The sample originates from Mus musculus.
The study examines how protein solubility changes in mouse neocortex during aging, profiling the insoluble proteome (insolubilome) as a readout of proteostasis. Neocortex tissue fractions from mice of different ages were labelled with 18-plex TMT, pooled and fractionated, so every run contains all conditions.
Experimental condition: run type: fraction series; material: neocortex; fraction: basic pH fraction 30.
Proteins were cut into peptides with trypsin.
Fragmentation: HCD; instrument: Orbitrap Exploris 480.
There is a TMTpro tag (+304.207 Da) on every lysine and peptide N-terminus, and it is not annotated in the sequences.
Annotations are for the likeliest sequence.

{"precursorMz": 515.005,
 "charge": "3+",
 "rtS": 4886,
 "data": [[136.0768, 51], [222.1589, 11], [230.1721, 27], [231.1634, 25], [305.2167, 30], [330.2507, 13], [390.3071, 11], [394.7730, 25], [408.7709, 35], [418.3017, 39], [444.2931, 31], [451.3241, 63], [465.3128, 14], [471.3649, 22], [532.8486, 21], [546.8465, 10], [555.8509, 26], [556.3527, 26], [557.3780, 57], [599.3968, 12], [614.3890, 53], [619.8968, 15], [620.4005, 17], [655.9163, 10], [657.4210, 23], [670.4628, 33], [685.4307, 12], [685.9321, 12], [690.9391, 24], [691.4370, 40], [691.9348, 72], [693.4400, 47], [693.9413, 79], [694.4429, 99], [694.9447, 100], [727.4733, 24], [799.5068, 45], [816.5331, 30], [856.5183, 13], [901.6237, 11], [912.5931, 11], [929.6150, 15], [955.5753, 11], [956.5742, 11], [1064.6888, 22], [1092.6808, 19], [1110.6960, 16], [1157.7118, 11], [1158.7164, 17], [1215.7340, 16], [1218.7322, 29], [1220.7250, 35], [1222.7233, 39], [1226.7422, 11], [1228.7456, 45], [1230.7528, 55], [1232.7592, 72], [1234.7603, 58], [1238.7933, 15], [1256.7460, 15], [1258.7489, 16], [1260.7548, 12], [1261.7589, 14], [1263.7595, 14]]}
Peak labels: 451.3241 y1, 614.3890 y2, 727.4733 y3, 856.5183 y4, 231.1634 b1++, 816.5331 b4, 408.7709 b4++, 929.6150 b5, 465.3128 b5++, 1092.6808 b6, 546.8465 b6++, 557.3780 b2-NH3, 670.4628 b3-NH3, 799.5068 b4-NH3, 912.5931 b5-NH3, 901.6237 a5, 1064.6888 a6, 136.0768 immonium Y, 305.2167 intact tag
Match: RLIELYK
Estimated confidence: 99%
Mods: only the fixed ones; Elemental formula: C60[13C]14H125N13[15N]4O17; Theoretical neutral mass: 1541.9790 Da; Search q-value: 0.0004; From protein: Transaldolase (Taldo1, Q93092); Species: Mus musculus; Observed mass: 1541.993 Da